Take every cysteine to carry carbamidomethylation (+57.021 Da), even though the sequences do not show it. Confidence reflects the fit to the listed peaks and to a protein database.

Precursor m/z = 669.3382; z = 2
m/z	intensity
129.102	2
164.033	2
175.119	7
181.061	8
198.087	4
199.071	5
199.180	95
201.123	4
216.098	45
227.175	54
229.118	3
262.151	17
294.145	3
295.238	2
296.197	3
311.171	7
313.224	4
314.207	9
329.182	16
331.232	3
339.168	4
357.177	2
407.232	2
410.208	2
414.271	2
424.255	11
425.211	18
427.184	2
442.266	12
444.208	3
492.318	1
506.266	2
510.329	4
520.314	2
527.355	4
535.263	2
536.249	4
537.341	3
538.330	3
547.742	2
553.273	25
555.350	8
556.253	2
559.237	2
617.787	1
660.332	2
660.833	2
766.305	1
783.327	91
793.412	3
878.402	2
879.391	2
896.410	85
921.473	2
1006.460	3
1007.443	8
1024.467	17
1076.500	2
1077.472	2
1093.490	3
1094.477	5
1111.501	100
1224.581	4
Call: LLSQLDDQYSR (prob. 99%)
Molecular formula: C57H92N16O21
Calculated monoisotopic mass: 1336.6623 Da
Share of listed intensity explained: 92%
Backbone bonds with an ion: 9 of 10
Source protein: Signal transducer and activator of transcription 1-alpha/beta (STAT1, P42224)
Species: Homo sapiens
Precursor neutral mass: 1336.662 Da
Stretches of unproven order: none
Peak assignments:
  175.119 y_1
  198.087 internal SQ-H2O
  199.180 a_2
  201.123 internal LS
  216.098 internal SQ
  227.175 b_2
  229.118 internal LD
  262.151 y_2
  296.197 b_3-H2O
  311.171 internal LSQ-H2O
  314.207 b_3
  329.182 internal LSQ
  357.177 internal QLD
  414.271 a_4
  424.255 b_4-H2O
  425.211 y_3
  442.266 b_4
  444.208 internal SQLD
  527.355 a_5
  535.263 y_4-H2O
  536.249 y_4-NH3
  537.341 b_5-H2O
  547.742 y_9-NH3^2
  553.273 y_4
  555.350 b_5
  556.253 y_9^2
  660.332 prec-H2O^2
  660.833 prec-H2O^2 M+1
  766.305 y_6-NH3
  783.327 y_6
  878.402 y_7-H2O
  879.391 y_7-NH3
  896.410 y_7
  1006.460 y_8-H2O
  1007.443 y_8-NH3
  1024.467 y_8
  1093.490 y_9-H2O
  1094.477 y_9-NH3
  1111.501 y_9
  1224.581 y_10

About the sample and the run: Organism: Homo sapiens. Dissociation method: HCD.